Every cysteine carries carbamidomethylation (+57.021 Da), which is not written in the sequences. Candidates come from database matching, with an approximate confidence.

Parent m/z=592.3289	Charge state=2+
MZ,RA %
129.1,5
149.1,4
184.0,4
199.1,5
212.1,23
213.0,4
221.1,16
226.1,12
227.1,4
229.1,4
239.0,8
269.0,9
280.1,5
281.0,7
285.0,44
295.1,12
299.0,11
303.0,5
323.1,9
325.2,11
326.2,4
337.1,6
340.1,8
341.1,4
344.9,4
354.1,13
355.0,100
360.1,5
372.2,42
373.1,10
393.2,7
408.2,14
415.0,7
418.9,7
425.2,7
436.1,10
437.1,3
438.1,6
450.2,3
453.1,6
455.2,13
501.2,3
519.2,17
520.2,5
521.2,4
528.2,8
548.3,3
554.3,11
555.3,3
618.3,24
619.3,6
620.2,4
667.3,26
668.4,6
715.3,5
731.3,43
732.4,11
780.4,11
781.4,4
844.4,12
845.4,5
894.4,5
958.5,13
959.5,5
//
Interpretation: AGPNIIVM[+15.9949]PQK
Probability correct: 99%
Modifications: oxidation on M8; Bonds covered: 7 of 10; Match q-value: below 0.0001; Order not fixed by the main ion series: A1-G2, P9-K11
Peak assignments: y(3)-NH3 355.0, y(6) 731.3, y(3) 372.2, y(5) 618.3, y(4) 519.2, y(3)-H2O 354.1, y(8) 958.5, y(7) 844.4, b(3) 226.1, y(6) M+1 732.4, y(3) M+1 373.1, b(5)-NH3 436.1, b(4)-NH3 323.1, b(4) 340.1, y(9)^2 528.2, a(5) 425.2, b(5) 453.1, y(5) M+1 619.3, y(7) M+1 845.4, y(4) M+1 520.2, y(8) M+1 959.5, b(5)-NH3 M+1 437.1, y(4)-H2O 501.2, b(6)-H2O 548.3

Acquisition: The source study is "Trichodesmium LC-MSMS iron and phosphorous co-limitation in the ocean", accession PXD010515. The origin of the sample is Trichodesmium erythraeum IMS101. Recorded for this sample: strain: IMS101. Cleaved with trypsin. Which instrument? Orbitrap Fusion. Expect fragment mass errors of up to 0.5 m/z.